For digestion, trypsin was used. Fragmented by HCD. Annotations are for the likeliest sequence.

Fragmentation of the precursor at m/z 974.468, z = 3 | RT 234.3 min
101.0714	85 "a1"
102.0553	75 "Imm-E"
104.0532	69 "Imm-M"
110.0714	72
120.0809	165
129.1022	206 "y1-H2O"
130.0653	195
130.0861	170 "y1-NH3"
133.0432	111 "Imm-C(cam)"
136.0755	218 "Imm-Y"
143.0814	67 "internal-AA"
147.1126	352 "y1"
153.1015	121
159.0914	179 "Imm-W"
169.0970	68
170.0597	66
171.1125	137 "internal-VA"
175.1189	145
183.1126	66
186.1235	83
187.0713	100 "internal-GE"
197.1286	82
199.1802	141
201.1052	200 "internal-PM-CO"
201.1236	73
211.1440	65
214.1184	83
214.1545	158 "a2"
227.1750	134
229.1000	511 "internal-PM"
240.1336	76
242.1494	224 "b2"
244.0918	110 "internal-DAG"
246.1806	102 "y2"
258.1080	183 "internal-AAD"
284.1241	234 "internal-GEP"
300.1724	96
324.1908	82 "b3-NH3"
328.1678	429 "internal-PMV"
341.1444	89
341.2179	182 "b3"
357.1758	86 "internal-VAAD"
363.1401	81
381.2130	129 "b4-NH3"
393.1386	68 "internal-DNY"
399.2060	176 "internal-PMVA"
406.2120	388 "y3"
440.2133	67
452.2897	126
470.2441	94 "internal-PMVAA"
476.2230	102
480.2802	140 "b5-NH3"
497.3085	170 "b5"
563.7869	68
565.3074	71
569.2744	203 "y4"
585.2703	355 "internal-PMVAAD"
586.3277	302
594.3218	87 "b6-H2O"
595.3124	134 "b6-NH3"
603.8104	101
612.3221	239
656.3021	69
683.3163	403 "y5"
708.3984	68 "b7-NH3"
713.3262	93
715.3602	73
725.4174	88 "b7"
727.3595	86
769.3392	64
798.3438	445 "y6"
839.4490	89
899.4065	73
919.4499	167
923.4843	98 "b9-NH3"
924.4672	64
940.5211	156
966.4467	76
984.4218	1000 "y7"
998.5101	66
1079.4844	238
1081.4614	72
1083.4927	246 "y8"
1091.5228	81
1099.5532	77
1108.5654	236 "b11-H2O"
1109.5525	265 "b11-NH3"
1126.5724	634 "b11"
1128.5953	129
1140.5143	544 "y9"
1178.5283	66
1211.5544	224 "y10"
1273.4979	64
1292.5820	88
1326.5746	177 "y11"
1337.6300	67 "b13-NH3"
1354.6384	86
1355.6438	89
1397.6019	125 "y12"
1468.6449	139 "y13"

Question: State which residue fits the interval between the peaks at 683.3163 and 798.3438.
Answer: gap=115.0275; residue=aspartate (D); residue mass=115.0269

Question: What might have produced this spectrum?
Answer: QLVGVDLNTGEPMVAADAGVWDNYC[Carbamidomethyl]VK
Chance of being right: 99%
Other candidates: none

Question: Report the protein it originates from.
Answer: T-complex protein 1 subunit zeta-2 (CCT6B, Q92526), residues 475 to 501.

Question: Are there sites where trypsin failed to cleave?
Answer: The peptide contains none.

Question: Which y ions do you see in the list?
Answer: y1, y2, y3, y4, y5, y6, y7, y8, y9, y10, y11, y12 and y13.